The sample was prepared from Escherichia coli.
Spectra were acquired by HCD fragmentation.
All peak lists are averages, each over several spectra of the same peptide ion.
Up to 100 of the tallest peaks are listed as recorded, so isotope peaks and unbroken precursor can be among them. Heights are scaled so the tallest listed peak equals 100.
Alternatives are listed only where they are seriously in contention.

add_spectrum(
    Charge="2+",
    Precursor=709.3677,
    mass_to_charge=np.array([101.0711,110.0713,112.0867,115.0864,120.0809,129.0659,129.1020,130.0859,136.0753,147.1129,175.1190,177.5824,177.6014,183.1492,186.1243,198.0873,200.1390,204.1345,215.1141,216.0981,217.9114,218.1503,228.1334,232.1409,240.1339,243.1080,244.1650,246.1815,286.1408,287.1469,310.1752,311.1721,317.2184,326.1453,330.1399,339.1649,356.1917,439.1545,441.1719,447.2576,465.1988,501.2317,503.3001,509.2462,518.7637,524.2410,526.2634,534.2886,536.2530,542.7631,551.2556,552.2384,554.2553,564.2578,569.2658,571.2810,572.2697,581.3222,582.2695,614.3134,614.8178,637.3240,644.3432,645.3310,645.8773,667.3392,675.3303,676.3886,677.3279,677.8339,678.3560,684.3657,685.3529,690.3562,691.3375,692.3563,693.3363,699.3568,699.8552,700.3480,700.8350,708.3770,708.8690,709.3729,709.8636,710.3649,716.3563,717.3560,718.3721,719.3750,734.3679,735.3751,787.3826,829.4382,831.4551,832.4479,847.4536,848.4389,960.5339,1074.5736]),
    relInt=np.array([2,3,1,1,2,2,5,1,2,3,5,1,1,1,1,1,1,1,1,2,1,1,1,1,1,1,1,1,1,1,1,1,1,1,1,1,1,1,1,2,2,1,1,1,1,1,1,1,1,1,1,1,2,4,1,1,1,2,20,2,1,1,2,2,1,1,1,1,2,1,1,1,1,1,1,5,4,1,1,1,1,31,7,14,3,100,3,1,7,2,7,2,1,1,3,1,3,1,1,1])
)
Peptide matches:
1. GASQNII(ox)PSSTGAAK	0.99
Calculated monoisotopic mass: 1416.7209 Da
Intensity explained: 19%
Bonds covered: 10 of 14
Protein match: Glyceraldehyde-3-phosphate dehydrogenase A (gapA, P0A9B2)
Protein's organism: Escherichia coli
Order not shown by the fragments: G1-A2, P8-S9, T11-A13
Peak identities: 709.3729 = prec^2, 718.3721 = y8, 129.1020 = y1-H2O, 847.4536 = y9, 147.1129 = y1, 709.8636 = prec^2 13C, 554.2553 = b6-NH3, 719.3750 = y8 13C, 216.0981 = b3, 101.0711 = a2, 129.0659 = b2, 645.3310 = y13^2, 447.2576 = y5, 441.1719 = b5-NH3, 330.1399 = internal SQN, 200.1390 = y2-H2O, 356.1917 = internal QNI, 534.2886 = y6, 130.0859 = y1-NH3, 829.4382 = y9-H2O, 198.0873 = b3-H2O, 571.2810 = b6, 218.1503 = y2, 1074.5736 = y11, 501.2317 = internal PSSTGA, 960.5339 = y10, 326.1453 = b4-H2O